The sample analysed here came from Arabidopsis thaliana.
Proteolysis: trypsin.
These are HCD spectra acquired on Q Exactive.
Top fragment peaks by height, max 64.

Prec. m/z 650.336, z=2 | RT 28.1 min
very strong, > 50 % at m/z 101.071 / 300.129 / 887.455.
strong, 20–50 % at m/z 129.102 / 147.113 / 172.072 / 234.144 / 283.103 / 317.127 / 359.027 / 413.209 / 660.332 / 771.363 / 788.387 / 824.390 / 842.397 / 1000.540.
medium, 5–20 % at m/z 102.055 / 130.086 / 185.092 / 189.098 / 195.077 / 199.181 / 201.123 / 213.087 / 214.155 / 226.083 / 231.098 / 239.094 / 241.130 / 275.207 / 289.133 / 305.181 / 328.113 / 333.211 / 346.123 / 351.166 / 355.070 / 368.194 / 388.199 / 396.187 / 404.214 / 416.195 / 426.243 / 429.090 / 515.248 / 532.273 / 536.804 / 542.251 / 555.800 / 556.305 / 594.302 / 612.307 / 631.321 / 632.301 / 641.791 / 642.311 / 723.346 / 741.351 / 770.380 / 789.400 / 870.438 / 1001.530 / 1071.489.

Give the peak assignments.
y1 = 147.113, y3 = 404.214, y4 = 532.273, y5 = 660.332, y6 = 788.387, y7 = 887.455, y8 = 1000.540, b2 = 172.072, b3 = 300.129, b4 = 413.209, y1-H2O = 129.102, y1-NH3 = 130.086, y4-NH3 = 515.248, y6-H2O = 770.380, y6-NH3 = 771.363, y7-NH3 = 870.438, y9-H2O^2 = 555.800, b3-NH3 = 283.103, b4-NH3 = 396.187, immonium Q = 101.071, immonium E = 102.055, y9-H2O^2 isotope = 556.305

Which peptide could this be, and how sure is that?
GNQIVQQQQEK (prob. 0.99)